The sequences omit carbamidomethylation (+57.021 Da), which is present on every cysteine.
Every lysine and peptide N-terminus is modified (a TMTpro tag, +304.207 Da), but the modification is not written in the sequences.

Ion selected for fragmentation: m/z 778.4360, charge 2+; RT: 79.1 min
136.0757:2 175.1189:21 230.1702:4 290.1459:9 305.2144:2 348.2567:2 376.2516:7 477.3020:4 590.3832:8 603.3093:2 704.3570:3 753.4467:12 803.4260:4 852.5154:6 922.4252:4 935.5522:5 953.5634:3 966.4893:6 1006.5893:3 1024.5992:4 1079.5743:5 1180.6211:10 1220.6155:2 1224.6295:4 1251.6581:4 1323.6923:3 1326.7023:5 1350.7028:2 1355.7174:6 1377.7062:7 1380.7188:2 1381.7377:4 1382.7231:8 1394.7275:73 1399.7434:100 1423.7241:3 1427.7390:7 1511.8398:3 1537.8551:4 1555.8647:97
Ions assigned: {"y1+ +R": 175.1189, "y2+ +D": 290.1459, "y5+ +AIE": 603.3093, "y6+ +T": 704.3570, "y7+ +V": 803.4260, "y8+ +Y": 966.4893, "y9+ +L": 1079.5743, "y10+ +T": 1180.6211, "b1+ +A": 376.2516, "b2+ +T": 477.3020, "b3+ +L": 590.3832, "b4+ +Y": 753.4467, "b5+ +V": 852.5154, "b6+ +T": 953.5634, "b7+ +A": 1024.5992, "b6-H2O+": 935.5522, "b7-H2O+": 1006.5893, "a1+": 348.2567, "parent+": 1555.8647, "immonium Y": 136.0757, "intact tag": 305.2144}
Candidate peptides:
- ATLYVTAIEDR (secure, 99%)
Elemental formula: C63[13C]7H115N15[15N]2O22
Theoretical neutral mass: 1554.8578 Da
Mass error: -0.2 ppm
Matched intensity: 47%
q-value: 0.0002
Neutral mass: 1554.857 Da

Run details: In terms of species, the sample is from Rattus norvegicus. For digestion, trypsin was used. The mass spectrometer used for acquisition was Q Exactive HF.